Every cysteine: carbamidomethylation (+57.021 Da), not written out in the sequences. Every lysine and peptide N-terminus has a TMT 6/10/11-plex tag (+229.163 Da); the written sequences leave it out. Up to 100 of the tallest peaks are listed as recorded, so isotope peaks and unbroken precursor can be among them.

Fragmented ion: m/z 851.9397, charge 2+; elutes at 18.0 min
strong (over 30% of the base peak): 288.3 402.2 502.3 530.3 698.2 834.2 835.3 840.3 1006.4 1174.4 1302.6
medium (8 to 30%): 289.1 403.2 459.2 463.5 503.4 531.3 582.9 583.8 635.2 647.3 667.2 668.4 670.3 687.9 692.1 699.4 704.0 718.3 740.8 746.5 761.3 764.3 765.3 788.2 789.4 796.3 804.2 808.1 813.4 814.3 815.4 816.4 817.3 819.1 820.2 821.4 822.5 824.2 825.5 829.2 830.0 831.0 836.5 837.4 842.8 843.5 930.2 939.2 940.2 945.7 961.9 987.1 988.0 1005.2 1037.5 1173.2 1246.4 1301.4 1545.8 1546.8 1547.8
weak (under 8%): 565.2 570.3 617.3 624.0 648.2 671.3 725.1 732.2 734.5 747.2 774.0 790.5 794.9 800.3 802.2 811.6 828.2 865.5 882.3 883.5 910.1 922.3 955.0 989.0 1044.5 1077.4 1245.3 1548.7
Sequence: GDGAPAPSGPPPPGSGR
Match confidence: 99%
Other possibilities: none found
Modified residues: only the fixed ones; Theoretical neutral mass: 1701.8637 Da; Intensity explained: 22%; Protein: Receptor expression-enhancing protein 1 (REEP1, Q9H902); Residues: 161-177; Neutral mass: 1701.865 Da; Order taken from the database: G1-D2, P5-A6, P7-S8, P12-R17
Peak labels:
b2: 402.2
b2 M+1: 403.2
b3: 459.2
b4: 530.3
b4 M+1: 531.3
y6: 570.3
y7: 667.2
a6: 670.3
b6: 698.2
b6 M+1: 699.4
y8-NH3: 747.2
y8: 764.3
y9-NH3: 804.2
parent-H2O(2+): 842.8
b8: 882.3
b9-NH3: 922.3
b9: 939.2
y11: 1005.2
y13: 1173.2
y15: 1301.4

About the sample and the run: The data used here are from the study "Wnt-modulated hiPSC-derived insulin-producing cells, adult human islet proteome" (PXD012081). Sample source (organism): Homo sapiens. Conditions of this sample: run type: fraction series; material: hiPSC-derived pancreatic endocrine cells and adult pancreatic islets (mixed in TMT pool); extract: basic pH reversed-phase peptide fraction. The proteins had been digested by trypsin. Spectra were recorded on Orbitrap Fusion using CID fragmentation. Fragment masses are of low resolution, good to about 0.5 m/z.